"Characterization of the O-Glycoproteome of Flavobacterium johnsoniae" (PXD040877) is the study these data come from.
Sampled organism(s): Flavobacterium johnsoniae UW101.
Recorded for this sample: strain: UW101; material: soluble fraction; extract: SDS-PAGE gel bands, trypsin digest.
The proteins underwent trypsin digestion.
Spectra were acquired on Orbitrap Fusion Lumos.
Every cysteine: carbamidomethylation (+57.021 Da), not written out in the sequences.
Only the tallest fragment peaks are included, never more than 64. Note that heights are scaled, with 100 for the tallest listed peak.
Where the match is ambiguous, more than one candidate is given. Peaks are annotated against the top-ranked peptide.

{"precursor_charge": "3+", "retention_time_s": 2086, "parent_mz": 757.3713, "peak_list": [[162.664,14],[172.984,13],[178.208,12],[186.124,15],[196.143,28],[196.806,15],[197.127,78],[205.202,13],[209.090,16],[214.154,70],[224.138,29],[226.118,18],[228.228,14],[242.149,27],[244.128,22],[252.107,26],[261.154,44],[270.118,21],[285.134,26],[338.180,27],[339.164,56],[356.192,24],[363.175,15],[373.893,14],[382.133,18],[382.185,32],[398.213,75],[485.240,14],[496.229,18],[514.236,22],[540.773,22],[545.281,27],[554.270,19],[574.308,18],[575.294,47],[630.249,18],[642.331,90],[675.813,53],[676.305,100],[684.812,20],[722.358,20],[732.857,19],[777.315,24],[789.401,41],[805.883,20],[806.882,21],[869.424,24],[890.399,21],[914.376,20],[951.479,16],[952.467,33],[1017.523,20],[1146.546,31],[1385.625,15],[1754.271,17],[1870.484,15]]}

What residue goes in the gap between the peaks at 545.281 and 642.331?
A gap of 97.050 fits proline (P), residue mass 97.053.

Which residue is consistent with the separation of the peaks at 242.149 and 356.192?
The step is 114.043; asparagine (N) has residue mass 114.043 and matches it.

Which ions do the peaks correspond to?
y2+ +NK: 261.154
y3+ +H: 398.213
y4+ +F: 545.281
y5+ +P: 642.331
y6+ +F: 789.401
y8+ +DI: 1017.523
y9+ +E: 1146.546
b2+ +QL: 242.149
b3+ +N: 356.192
b11++: 684.812
y2-NH3+: 244.128
b2-H2O+: 224.138
b3-H2O+: 338.180
b3-NH3+: 339.164
b5-H2O+: 574.308
b5-NH3+: 575.294
b6-NH3+: 722.358
b7-NH3+: 869.424
b9-NH3++: 554.270
b11-H2O++: 675.813
b11-NH3++: 676.305
b13-H2O++: 805.883
a2+: 214.154
internal HN: 252.107
internal HF: 285.134
internal HED: 382.133
internal PFH: 382.185
internal PFHN: 496.229

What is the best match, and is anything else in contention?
{"QLNVHFFTHEDIFPFHNK": "almost certain"}

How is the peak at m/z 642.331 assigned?
The peak at m/z 642.331 is the ion y5+, which here means the last 5 residues (PFHNK), charge 1+.

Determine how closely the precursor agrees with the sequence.
Theoretical m/z = 757.3762, thus error = -6.5 ppm.